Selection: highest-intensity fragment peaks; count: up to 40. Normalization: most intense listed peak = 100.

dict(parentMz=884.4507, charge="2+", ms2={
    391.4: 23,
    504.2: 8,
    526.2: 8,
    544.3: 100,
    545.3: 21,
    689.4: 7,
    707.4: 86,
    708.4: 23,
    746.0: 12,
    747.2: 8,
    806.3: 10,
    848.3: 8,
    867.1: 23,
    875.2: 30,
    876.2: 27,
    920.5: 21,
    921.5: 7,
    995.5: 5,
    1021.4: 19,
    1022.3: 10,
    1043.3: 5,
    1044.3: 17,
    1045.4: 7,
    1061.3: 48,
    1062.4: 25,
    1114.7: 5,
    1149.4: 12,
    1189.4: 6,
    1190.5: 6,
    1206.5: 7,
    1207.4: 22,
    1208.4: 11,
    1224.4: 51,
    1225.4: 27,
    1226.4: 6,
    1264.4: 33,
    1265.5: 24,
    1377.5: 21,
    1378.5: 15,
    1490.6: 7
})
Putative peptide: NYIIDQTNVYPTAQK
Certainty: 99%
Modifications: none; Formula: C79H122N20O26; Calculated monoisotopic mass: 1766.8839 Da; Precursor mass error: +1.7 ppm; Share of listed intensity explained: 86%; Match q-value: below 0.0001; Protein match: Uncharacterized protein (BEMITA_LOCUS1646, A0A9P0A118); Residues: 613-627
Labelled peaks:
y5: 544.3
y6 +Y: 707.4
y7 +V: 806.3
y8 +N: 920.5
y9 +T: 1021.4
y10 +Q: 1149.4
y11 +D: 1264.4
y12 +I: 1377.5
y13 +I: 1490.6
y13(2+): 746.0
b4: 504.2
b7 +DQT: 848.3
b9 +NV: 1061.3
b10 +Y: 1224.4
y5-H2O: 526.2
b9-H2O: 1043.3
b9-NH3: 1044.3
b10-H2O: 1206.5
b10-NH3: 1207.4
p-H2O(2+): 875.2
y5 iso1: 545.3
y6 iso1: 708.4
y8 iso1: 921.5
y9 iso1: 1022.3
b9-NH3 iso1: 1045.4
b9 iso1: 1062.4
b10-NH3 iso1: 1208.4
b10 iso1: 1225.4
y11 iso1: 1265.5
y12 iso1: 1378.5

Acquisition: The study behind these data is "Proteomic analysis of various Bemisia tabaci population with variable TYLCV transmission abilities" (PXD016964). Organism: Bemisia tabaci. Conditions of this sample: material: whole adult insects; medium: cotton seedlings. Digestion protease: trypsin. For these measurements the instrument was LTQ Orbitrap Velos. Fragment m/z values are accurate only to about 0.5.